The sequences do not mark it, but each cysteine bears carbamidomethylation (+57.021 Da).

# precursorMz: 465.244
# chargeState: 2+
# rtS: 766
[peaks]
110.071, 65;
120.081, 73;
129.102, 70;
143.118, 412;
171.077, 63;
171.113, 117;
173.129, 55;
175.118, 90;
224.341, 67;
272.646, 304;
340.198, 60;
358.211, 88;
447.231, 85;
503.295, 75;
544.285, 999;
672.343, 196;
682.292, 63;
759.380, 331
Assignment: GLSGAPGASGR
Confidence in the match: 99%
Lower-ranked matches: none close
Molecular formula: C37H64N14O14
Theoretical neutral mass: 928.4726 Da
Backbone bonds with an ion: 5 of 10
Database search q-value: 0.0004
Identified fragments: {"175.118": "y1 +R", "447.231": "y5", "544.285": "y6 +P", "272.646": "y6++", "672.343": "y8 +GA", "759.380": "y9 +S", "171.113": "b2 +GL", "143.118": "a2"}

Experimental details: This sample is of Canis lupus familiaris origin. Recorded for this sample: strain: MDCK; material: small extracellular vesicles (100,000 g pellet) from conditioned medium; medium: culture medium without fetal bovine serum. Protein cleavage by trypsin. Acquisition was done on Q Exactive.